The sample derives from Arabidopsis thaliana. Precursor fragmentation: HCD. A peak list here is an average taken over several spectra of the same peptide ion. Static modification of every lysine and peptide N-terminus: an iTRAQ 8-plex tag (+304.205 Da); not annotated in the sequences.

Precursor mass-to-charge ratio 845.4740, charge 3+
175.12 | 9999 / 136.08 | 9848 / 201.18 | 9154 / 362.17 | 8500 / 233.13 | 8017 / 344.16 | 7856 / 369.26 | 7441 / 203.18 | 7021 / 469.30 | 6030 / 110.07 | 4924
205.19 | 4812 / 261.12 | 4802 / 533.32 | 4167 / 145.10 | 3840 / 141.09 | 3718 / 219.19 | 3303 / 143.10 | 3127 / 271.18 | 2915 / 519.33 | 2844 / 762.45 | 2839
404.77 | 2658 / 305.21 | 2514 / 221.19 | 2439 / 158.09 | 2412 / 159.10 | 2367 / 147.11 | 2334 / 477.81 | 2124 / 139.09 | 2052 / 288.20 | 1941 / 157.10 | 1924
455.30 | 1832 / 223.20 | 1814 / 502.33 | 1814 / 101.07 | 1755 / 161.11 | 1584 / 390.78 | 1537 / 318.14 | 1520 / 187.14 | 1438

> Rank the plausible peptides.
KAEQYLADSGTPYTIIR (0.99)

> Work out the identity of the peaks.
175.12 y1, 136.08 imm Y, 362.17 int(TPY), 344.16 int(TPY-H2O), 369.26 b1^2+, 469.30 b3^2+, 533.32 b4^2+, 271.18 y2-NH3, 762.45 y6, 404.77 b2^2+, 305.21 cleaved tag, 158.09 y1-NH3, 288.20 y2, 502.33 y4, 101.07 imm Q